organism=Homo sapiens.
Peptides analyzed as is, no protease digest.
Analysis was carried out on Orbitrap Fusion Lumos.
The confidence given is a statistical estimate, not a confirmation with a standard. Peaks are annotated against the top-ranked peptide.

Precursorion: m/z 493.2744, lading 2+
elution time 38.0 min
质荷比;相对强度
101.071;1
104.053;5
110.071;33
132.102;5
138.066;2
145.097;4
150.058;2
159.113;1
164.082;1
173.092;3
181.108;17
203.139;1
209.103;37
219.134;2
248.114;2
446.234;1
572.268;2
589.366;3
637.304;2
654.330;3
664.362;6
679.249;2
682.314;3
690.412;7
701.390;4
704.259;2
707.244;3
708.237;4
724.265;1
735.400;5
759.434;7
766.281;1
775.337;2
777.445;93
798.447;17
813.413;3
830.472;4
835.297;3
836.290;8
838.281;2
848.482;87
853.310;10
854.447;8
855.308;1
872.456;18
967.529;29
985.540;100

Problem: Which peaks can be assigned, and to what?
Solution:
  110.07 imm(H)
  132.10 y1
  181.11 a2
  209.10 b2
  219.13 y2
  446.23 int STTR
  589.37 y5
  637.30 b6-17
  654.33 b6
  690.41 y6
  759.43 y7-18
  777.45 y7
  830.47 y8-18
  848.48 y8
  854.45 b8
  985.54 p

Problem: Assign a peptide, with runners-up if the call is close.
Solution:
  HASTTRISL [99%]

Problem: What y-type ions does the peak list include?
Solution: y1, y2, y5, y6, y7 and y8.